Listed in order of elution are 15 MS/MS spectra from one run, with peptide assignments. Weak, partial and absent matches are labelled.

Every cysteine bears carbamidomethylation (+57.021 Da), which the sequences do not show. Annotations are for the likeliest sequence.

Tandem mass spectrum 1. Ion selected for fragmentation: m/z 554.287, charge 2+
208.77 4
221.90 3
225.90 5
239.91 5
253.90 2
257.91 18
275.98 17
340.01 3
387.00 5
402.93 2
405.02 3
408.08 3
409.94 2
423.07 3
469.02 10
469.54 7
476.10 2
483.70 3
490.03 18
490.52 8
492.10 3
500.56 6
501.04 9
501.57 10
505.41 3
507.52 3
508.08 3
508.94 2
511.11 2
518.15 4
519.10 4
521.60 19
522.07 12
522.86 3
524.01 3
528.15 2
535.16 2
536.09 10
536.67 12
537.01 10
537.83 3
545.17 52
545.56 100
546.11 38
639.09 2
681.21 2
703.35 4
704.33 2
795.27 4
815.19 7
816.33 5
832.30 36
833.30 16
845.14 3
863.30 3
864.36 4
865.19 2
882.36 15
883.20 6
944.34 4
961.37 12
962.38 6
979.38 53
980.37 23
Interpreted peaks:
275.98  y2 +EK
405.02  y3 +E
518.15  y4 +L
681.21  y5 +Y
795.27  y6 +N
882.36  y7 +S
979.38  y8 +P
490.03  y8^2+
703.35  b6
832.30  b7 +E
961.37  b8 +E
864.36  y7-H2O
944.34  b8-NH3
545.56  p-H2O^2+
704.33  b6 M+1
833.30  b7 M+1
865.19  y7-H2O M+1
883.20  y7 M+1
980.37  y8 M+1
Possible identities:
* KPSNYLEEK	near certain
Formula: C49H78N12O17; Calculated monoisotopic mass: 1106.5608 Da; Explained intensity: 51%; Precursor neutral mass: 1106.559 Da

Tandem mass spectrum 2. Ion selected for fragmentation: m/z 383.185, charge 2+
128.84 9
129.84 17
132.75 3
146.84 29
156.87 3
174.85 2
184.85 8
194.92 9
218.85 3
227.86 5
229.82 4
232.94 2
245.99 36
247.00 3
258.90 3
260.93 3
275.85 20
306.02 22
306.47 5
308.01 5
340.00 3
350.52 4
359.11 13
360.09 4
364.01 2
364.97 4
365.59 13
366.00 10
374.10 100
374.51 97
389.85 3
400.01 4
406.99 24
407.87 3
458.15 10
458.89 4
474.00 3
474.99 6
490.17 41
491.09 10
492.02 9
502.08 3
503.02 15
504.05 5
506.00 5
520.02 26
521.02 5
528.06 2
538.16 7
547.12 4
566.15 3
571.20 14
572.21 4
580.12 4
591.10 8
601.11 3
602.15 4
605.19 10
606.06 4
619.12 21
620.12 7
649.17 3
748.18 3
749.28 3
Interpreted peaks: nothing assigned
Possible identities: no reliable match
Precursor neutral mass: 764.355 Da

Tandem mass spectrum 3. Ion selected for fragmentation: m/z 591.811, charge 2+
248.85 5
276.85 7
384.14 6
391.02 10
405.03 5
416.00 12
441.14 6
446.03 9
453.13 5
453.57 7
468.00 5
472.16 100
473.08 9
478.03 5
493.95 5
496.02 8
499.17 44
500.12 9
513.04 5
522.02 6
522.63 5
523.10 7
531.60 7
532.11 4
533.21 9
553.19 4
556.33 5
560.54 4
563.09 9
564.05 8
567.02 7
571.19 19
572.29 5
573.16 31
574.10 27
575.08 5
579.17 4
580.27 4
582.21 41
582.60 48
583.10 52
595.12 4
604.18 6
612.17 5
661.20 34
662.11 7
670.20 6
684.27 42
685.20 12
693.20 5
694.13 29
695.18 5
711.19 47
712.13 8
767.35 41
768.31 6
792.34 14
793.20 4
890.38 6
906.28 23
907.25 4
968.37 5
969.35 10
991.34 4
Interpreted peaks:
472.16  y4
571.19  y5 +V
767.35  y7 +PV
384.14  y7^2+
441.14  y8^2+ +N
499.17  y9^2+ +D
563.09  y10^2+ +E
416.00  b4
513.04  b5 +P
612.17  b6 +V
711.19  b7 +V
553.19  y5-H2O
496.02  b5-NH3
595.12  b6-NH3
693.20  b7-H2O
694.13  b7-NH3
991.34  b10-NH3
583.10  p-H2O^2+
473.08  y4 M+1
572.29  y5 M+1
695.18  b7-NH3 M+1
712.13  b7 M+1
768.31  y7 M+1
Possible identities:
* GEDNPVVPLSR	very likely
Formula: C50H83N15O18; Calculated monoisotopic mass: 1181.6041 Da; Explained intensity: 48%; Precursor neutral mass: 1181.607 Da

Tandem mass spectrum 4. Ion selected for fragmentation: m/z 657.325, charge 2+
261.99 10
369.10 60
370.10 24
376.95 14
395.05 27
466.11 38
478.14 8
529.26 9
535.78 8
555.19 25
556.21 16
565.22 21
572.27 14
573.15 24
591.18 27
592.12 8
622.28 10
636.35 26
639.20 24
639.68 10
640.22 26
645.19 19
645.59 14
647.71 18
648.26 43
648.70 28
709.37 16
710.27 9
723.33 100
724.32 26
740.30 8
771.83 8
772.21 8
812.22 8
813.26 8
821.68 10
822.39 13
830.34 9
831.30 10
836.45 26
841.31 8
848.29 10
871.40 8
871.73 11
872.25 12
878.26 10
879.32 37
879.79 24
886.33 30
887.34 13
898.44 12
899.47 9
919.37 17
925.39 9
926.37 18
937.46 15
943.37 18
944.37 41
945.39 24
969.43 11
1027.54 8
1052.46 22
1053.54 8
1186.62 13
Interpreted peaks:
395.05  y3 +GYR
466.11  y4 +A
565.22  y5 +V
636.35  y6 +A
723.33  y7 +S
836.45  y8 +I
937.46  y9 +T
1052.46  y10 +D
261.99  b2 +FN
376.95  b3 +D
478.14  b4 +T
591.18  b5 +I
848.29  b8 +SAV
919.37  b9 +A
573.15  b5-H2O
830.34  b8-H2O
831.30  b8-NH3
648.26  p-H2O^2+
592.12  b5 M+1
724.32  y7 M+1
1053.54  y10 M+1
Possible identities:
* FNDTISAVAGYR	near certain
Formula: C58H88N16O19; Calculated monoisotopic mass: 1312.6412 Da; Explained intensity: 41%; Precursor neutral mass: 1312.635 Da

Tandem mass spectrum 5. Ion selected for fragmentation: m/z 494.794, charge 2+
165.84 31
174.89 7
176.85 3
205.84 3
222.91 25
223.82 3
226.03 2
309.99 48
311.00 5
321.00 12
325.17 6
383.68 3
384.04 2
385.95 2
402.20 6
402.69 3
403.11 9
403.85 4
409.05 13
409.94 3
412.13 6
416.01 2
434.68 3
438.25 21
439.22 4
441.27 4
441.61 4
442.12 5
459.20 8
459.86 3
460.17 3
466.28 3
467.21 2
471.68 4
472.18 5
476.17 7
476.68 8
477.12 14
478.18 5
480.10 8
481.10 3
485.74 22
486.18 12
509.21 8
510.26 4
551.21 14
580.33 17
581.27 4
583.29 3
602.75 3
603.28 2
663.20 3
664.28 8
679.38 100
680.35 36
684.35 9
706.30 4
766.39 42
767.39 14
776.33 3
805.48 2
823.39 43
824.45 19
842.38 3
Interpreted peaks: nothing assigned
Possible identities: unassigned
Precursor neutral mass: 987.573 Da

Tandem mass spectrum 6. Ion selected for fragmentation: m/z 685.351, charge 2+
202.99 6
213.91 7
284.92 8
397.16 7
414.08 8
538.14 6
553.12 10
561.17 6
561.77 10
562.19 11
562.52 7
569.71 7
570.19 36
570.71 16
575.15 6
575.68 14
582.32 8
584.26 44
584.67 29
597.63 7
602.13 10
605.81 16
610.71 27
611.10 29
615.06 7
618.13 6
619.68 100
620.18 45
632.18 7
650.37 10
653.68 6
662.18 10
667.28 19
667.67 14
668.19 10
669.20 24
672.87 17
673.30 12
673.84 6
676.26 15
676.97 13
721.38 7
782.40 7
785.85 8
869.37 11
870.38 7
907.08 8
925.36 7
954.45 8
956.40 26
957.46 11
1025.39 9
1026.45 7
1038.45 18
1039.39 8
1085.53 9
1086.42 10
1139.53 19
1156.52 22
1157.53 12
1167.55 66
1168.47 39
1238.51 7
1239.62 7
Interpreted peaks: nothing assigned
Possible identities: unassigned
Precursor neutral mass: 1368.687 Da

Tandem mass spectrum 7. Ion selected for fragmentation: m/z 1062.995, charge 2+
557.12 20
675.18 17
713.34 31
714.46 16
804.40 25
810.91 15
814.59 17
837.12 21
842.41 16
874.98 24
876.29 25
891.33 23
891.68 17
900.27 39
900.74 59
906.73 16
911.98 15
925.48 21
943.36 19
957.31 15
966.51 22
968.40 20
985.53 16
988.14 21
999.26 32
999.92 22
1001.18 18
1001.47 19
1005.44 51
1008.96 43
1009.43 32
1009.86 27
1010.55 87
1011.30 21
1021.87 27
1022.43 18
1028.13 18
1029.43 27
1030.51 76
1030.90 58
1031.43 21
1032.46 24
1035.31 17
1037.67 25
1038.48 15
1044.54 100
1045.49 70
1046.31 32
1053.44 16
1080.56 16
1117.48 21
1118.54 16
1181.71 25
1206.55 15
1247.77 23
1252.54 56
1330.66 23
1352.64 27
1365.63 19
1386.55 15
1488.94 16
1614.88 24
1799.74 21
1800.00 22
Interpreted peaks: nothing assigned
Possible identities: unidentified
Precursor neutral mass: 2123.975 Da

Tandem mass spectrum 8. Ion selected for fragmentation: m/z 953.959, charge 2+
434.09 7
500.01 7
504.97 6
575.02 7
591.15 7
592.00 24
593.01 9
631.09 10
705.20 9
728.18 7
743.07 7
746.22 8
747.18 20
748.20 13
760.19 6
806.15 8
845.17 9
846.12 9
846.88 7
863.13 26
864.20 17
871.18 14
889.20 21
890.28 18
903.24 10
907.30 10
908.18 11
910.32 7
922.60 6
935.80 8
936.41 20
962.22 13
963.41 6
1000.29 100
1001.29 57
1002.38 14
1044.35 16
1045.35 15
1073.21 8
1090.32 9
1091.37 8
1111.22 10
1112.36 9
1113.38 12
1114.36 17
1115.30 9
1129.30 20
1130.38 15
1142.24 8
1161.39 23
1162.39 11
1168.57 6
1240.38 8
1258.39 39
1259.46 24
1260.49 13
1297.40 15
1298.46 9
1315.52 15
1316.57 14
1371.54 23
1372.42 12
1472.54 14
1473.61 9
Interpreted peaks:
575.02  y5
747.18  y7 +GD
903.24  y9 +GV
1000.29  y10 +P
1129.30  y11 +E
1258.39  y12 +E
1371.54  y13 +I
1472.54  y14 +T
907.30  b8
1240.38  y12-H2O
760.19  b7-H2O
889.20  b8-H2O
1001.29  y10 M+1
1130.38  y11 M+1
1259.46  y12 M+1
1372.42  y13 M+1
1473.61  y14 M+1
Possible identities:
* YGTLTIEEPGVGDDDIGR	very likely
Formula: C81H127N21O32; Calculated monoisotopic mass: 1905.8956 Da; Explained intensity: 43%; Precursor neutral mass: 1905.903 Da

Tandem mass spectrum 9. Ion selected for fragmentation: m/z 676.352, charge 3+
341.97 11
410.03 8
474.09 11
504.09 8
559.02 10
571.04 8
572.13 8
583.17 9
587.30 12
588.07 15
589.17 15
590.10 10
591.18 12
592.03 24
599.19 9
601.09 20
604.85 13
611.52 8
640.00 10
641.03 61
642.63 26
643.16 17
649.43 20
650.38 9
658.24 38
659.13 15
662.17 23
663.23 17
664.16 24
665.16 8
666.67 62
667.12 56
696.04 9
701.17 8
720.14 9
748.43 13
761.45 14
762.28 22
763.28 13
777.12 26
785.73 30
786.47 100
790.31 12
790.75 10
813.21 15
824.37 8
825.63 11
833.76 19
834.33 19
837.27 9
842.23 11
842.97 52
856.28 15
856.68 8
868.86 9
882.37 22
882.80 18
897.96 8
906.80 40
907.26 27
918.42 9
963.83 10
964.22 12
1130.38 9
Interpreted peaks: nothing assigned
Possible identities: no peptide assigned
Precursor neutral mass: 2026.034 Da

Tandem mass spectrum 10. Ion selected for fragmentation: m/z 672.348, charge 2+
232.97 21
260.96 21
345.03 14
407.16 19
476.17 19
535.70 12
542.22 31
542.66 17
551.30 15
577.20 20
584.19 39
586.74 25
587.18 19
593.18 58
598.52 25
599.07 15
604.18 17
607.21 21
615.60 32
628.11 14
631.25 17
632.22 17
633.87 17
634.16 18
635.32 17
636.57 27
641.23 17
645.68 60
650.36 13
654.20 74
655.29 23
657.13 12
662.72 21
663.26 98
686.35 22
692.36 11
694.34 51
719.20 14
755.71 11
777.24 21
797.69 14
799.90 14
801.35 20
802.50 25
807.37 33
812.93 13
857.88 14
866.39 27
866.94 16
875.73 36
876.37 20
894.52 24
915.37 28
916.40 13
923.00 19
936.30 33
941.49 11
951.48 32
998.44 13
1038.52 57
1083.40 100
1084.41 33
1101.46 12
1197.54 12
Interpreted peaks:
407.16  y3 +FLK
607.21  y5 +SL
694.34  y6 +S
807.37  y7 +I
894.52  y8 +S
951.48  y9 +G
476.17  y9^2+
1038.52  y10 +S
593.18  y11^2+ +M[Oxidation]
650.36  b7
1197.54  b12
632.22  b7-H2O
719.20  b8-H2O
663.26  p-H2O^2+
Possible identities:
* ASM[Oxidation]SGSISSLFLK	near certain
Formula: C58H98N14O20S; Calculated monoisotopic mass: 1342.6803 Da; Explained intensity: 29%; Precursor neutral mass: 1342.681 Da

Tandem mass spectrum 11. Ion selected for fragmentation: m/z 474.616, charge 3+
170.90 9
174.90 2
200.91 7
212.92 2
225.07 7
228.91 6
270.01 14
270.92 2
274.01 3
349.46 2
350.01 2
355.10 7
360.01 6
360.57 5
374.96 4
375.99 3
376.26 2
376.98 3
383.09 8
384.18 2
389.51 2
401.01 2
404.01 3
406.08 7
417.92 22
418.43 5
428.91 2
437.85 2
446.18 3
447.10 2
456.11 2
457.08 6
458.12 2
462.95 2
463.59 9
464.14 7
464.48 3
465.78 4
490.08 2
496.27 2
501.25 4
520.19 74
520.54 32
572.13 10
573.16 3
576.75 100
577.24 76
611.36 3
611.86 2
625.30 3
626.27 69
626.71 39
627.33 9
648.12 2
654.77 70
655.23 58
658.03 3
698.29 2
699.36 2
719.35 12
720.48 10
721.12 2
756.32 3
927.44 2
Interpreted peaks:
490.08  y4
698.29  y6 +AH
406.08  y7^2+ +L
463.59  y8^2+ +D
520.19  y9^2+ +I
576.75  y10^2+ +L
626.27  y11^2+ +V
417.92  y11^3+
654.77  y12^2+ +G
170.90  b2 +LG
270.01  b3 +V
383.09  b4 +L
496.27  b5 +I
611.36  b6 +D
360.01  y3-NH3
384.18  b4 M+1
Possible identities:
* LGVLIDLAHITEK	near certain
Formula: C65H112N16O19; Calculated monoisotopic mass: 1420.8290 Da; Explained intensity: 51%; Precursor neutral mass: 1420.826 Da

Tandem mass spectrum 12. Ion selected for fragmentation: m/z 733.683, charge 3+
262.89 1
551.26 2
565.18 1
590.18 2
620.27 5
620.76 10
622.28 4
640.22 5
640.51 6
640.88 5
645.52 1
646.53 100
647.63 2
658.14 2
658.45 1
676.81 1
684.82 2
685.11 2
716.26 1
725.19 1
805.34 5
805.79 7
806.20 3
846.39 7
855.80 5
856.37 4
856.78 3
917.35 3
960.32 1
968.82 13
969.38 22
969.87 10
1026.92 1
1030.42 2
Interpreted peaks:
855.80  y15^2+
969.38  y17^2+ +PE
646.53  y17^3+
684.82  y18^3+ +D
622.28  y5-NH3
Possible identities:
* FDPETPLEETCGALDHIVR	toss-up
Precursor neutral mass: 2198.027 Da

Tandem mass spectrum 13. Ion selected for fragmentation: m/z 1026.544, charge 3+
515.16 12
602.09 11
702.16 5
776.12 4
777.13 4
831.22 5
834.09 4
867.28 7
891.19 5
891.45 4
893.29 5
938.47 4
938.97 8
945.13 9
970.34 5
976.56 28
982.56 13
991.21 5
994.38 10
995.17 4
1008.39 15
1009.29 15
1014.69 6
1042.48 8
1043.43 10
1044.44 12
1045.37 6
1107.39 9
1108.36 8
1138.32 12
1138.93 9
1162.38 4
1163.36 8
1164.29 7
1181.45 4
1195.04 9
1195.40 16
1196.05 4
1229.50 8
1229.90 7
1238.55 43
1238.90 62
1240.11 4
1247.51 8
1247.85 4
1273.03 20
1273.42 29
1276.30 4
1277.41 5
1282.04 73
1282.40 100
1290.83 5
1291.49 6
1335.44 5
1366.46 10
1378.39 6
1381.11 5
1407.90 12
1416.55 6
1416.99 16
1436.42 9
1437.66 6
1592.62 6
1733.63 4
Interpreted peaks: nothing assigned
Possible identities: no confident match
Precursor neutral mass: 3076.610 Da

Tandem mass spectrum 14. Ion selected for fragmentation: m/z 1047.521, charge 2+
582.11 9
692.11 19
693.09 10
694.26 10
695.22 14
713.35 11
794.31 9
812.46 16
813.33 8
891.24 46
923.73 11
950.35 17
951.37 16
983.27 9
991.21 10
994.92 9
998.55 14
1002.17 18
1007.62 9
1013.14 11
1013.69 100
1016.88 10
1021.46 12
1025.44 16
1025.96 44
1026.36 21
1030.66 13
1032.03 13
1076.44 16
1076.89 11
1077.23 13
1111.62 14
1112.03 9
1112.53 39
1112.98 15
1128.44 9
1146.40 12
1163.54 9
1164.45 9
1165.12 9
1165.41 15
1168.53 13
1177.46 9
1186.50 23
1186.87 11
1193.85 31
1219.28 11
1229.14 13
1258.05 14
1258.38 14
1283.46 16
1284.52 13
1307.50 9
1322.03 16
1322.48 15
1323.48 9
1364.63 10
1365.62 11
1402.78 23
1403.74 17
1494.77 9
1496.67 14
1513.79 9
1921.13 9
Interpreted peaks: nothing assigned
Possible identities: unidentified
Precursor neutral mass: 2093.027 Da

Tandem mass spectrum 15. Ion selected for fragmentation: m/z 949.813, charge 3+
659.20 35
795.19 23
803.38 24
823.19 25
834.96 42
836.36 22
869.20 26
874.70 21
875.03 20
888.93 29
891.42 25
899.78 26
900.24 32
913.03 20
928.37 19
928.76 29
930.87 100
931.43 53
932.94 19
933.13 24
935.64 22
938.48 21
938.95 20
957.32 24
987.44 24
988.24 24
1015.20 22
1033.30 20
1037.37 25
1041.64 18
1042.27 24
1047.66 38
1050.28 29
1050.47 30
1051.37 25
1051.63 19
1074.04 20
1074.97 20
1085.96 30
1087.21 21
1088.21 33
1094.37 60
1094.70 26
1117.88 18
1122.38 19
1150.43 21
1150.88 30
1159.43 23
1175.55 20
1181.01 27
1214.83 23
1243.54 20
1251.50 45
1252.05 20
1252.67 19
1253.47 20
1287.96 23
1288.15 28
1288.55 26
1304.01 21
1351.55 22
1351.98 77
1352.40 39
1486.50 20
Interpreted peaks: nothing assigned
Possible identities: unassigned
Precursor neutral mass: 2846.417 Da

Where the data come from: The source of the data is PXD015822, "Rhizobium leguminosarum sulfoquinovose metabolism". The sample was taken from Rhizobium cf. leguminosarum. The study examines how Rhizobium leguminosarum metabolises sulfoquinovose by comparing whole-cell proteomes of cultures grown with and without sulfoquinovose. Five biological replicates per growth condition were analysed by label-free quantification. Conditions of this sample: material: whole cell lysate; treatment: sulfoquinovose. Peptides were generated by digestion with trypsin. The fragmentation method was CID, and the measurements were made on LTQ Orbitrap Elite. Fragments were measured at unit resolution, so match them within 0.5 m/z.